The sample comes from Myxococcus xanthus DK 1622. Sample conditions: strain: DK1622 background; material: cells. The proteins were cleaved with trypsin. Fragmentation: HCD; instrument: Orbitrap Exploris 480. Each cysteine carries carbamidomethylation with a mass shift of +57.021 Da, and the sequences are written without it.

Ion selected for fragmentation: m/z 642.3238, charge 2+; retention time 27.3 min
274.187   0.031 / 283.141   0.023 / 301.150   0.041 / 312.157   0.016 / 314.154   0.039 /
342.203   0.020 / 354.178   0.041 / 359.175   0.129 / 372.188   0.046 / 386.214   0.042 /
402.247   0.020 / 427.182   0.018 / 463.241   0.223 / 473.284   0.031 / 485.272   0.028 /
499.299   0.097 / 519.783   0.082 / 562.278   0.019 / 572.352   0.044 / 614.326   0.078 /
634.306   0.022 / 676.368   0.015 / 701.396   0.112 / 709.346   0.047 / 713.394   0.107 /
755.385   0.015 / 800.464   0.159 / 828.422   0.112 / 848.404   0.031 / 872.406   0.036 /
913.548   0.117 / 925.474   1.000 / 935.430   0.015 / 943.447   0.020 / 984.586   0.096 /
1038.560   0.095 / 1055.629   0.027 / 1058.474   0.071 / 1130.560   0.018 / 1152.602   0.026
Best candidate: MNLPDVDLGGPR, near certain, 99%
Mods: none | Elemental formula: C54H90N16O18S | Precursor mass error: -0.7 ppm | Protein match: DUF481 domain-containing protein (MXAN_6090, Q1CZE8) | Protein positions: 239-250 | Protein's organism: Myxococcus xanthus | Precursor neutral mass: 1282.633 Da | Residues whose order the peaks leave open: G9-R12
Labelled peaks: 386.214: y4 | 499.299: y5 +L | 614.326: y6 +D | 713.394: y7 +V | 828.422: y8 +D | 925.474: y9 +P | 463.241: y9++ | 1038.560: y10 +L | 519.783: y10++ | 1152.602: y11 +N | 359.175: b3 +MNL | 312.157: int(PDV) | 427.182: int(PDVD)
Probable second peptide in the scan: SAAAALVEVAVQR [z=2] - 301.150: b4 | 372.188: b5 | 402.247: y3 | 473.284: y4 | 485.272: b6 | 572.352: y5 | 701.396: y6 | 800.464: y7 | 913.548: y8 | 984.586: y9 | 1055.629: y10